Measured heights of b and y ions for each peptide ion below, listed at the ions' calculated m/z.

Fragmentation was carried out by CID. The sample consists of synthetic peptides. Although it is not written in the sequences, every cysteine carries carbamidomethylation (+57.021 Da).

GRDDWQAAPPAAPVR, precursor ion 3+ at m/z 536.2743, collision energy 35
175.119  1 "y1"
186.124  1 "y3++"
214.130  1 "b2"
221.642  1 "y4++"
222.596  1 "b4++"
257.161  1 "y5++"
274.187  1 "y2"
305.687  29 "y6++"
315.635  1 "b5++"
329.157  1 "b3"
354.214  1000 "y7++"
371.240  9 "y3"
379.664  10 "b6++"
389.732  20 "y8++"
415.183  29 "b7++"
425.251  3 "y9++"
442.277  118 "y4"
444.184  3 "b4"
489.280  4 "y10++"
499.228  95 "b9++"
513.314  8 "y5"
547.754  3 "b10++"
582.320  1 "y11++"
583.273  6 "b11++"
610.367  72 "y6"
618.791  10 "b12++"
630.263  3 "b5"
667.318  2 "b13++"
697.347  4 "y13++"
707.420  317 "y7"
716.852  1 "b14++"
758.322  6 "b6"
775.397  5 "y14++"
778.457  10 "y8"
829.359  17 "b7"
849.494  7 "y9"
900.396  285 "b8"
997.449  1 "b9"
1165.538  1 "b11"
1236.576  1 "b12"

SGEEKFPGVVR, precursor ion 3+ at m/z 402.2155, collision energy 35
145.061  139 "b2"
175.119  37 "y1"
187.132  36 "y3++"
264.169  1000 "y5++"
266.124  3 "b5++"
274.103  229 "b3"
274.187  229 "y2"
337.703  61 "y6++"
339.658  97 "b6++"
373.256  162 "y3"
388.185  110 "b7++"
416.695  61 "b8++"
430.277  338 "y4"
466.230  572 "b9++"
466.272  572 "y8++"
527.330  383 "y5"
530.793  757 "y9++"
531.241  757 "b5"
559.304  313 "y10++"
674.398  33 "y6"
678.309  307 "b6"
802.493  2 "y7"
832.384  25 "b8"
931.452  3 "b9"
931.536  3 "y8"

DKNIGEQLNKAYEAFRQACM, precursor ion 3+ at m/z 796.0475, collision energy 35
236.132  2 "b4++"
244.129  59 "b2"
310.089  127 "y2"
329.164  5 "b6++"
333.147  6 "y5++"
358.172  50 "b3"
381.126  16 "y3"
393.193  12 "b7++"
406.681  6 "y6++"
442.199  20 "y7++"
471.256  90 "b4"
509.185  31 "y4"
528.278  37 "b5"
588.252  44 "y9++"
606.323  174 "b11++"
623.771  27 "y10++"
657.320  89 "b6"
665.286  789 "y5"
687.818  295 "y11++"
687.854  295 "b12++"
744.840  80 "y12++"
752.376  271 "b13++"
785.379  47 "b7"
787.894  156 "b14++"
801.382  12 "y13++"
812.354  301 "y6"
861.428  114 "b15++"
865.411  116 "y14++"
883.391  389 "y7"
898.463  60 "b8"
929.932  130 "y15++"
939.479  198 "b16++"
958.443  1000 "y16++"
1003.508  254 "b17++"
1012.434  373 "y8"
1012.506  373 "b9"
1014.985  402 "y17++"
1039.027  923 "b18++"
1072.007  851 "y18++"
1119.042  323 "b19++"
1140.601  55 "b10"
1175.497  286 "y9"
1211.638  14 "b11"
1246.534  260 "y10"
1374.629  21 "y11"
1374.701  21 "b12"
1488.672  9 "y12"
1503.744  3 "b13"
1601.756  5 "y13"
1721.849  2 "b15"
1729.815  1 "y14"

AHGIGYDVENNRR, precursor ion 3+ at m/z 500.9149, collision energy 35
166.114  7 "y2++"
175.119  5 "y1"
209.103  132 "b2"
218.619  1 "b5++"
223.135  1 "y3++"
266.125  24 "b3"
280.157  18 "y4++"
300.150  1 "b6++"
331.220  1 "y2"
357.664  1 "b7++"
379.209  15 "b4"
394.212  263 "y6++"
407.198  2 "b8++"
436.230  5 "b5"
445.263  1 "y3"
451.726  4 "y7++"
471.719  5 "b9++"
528.741  1 "b10++"
533.257  7 "y8++"
559.306  3 "y4"
561.768  94 "y9++"
599.294  3 "b6"
618.310  73 "y10++"
646.821  1000 "y11++"
663.813  5 "b12++"
688.349  2 "y5"
714.321  52 "b7"
715.350  23 "y12++"
787.417  2 "y6"
813.389  2 "b8"
902.444  1 "y7"
942.432  4 "b9"
1122.529  1 "y9"

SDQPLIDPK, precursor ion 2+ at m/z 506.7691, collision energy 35
147.113  6 "y1"
203.066  76 "b2"
244.166  541 "y2"
293.184  5 "y5++"
331.125  203 "b3"
341.710  13 "y6++"
359.193  688 "y3"
405.740  255 "y7++"
428.178  12 "b4"
463.253  14 "y8++"
472.277  64 "y4"
541.262  48 "b5"
585.361  38 "y5"
654.346  605 "b6"
682.413  1000 "y6"
769.373  457 "b7"
810.472  91 "y7"
866.425  2 "b8"
925.499  1 "y8"

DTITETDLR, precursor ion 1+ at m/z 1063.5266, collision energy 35
330.166  3 "b3"
403.230  13 "y3"
431.214  11 "b4"
504.278  81 "y4"
560.256  21 "b5"
633.320  16 "y5"
661.304  11 "b6"
734.368  24 "y6"
776.331  16 "b7"
847.452  27 "y7"
889.415  9 "b8"
948.500  1000 "y8"

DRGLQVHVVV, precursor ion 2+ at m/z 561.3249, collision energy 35
217.155  13 "y2"
272.135  4 "b2"
285.653  2 "b5++"
316.223  5 "y3"
329.157  2 "b3"
335.188  2 "b6++"
397.250  4 "y7++"
403.717  616 "b7++"
442.241  8 "b4"
453.251  1000 "b8++"
453.282  1000 "y4"
502.785  527 "b9++"
503.811  345 "y9++"
552.350  84 "y5"
570.299  20 "b5"
669.368  105 "b6"
680.409  4 "y6"
793.493  3 "y7"
806.427  83 "b7"
850.515  4 "y8"
905.495  38 "b8"
1004.564  3 "b9"
1006.616  1 "y9"

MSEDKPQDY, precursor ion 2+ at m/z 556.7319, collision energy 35
182.081  151 "y1"
219.080  259 "b2"
297.108  388 "y2"
344.652  7 "b6++"
348.122  109 "b3"
408.681  6 "b7++"
425.167  29 "y3"
447.696  39 "y7++"
463.149  271 "b4"
466.195  1000 "b8++"
491.212  134 "y8++"
522.219  380 "y4"
591.244  176 "b5"
650.314  176 "y5"
688.297  17 "b6"
765.341  481 "y6"
816.356  456 "b7"
894.384  920 "y7"
931.383  358 "b8"
981.416  600 "y8"

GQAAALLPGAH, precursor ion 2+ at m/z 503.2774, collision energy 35
156.077  7 "y1"
186.087  135 "b2"
227.114  3 "y2"
257.124  180 "b3"
284.135  19 "y3"
304.182  1 "y6++"
328.162  170 "b4"
375.219  1 "y8++"
381.188  962 "y4"
399.199  321 "b5"
410.737  39 "y9++"
474.767  8 "y10++"
494.272  1000 "y5"
512.283  250 "b6"
607.356  581 "y6"
625.367  587 "b7"
678.393  386 "y7"
722.420  12 "b8"
749.430  296 "y8"
779.441  2 "b9"
820.468  304 "y9"
850.478  11 "b10"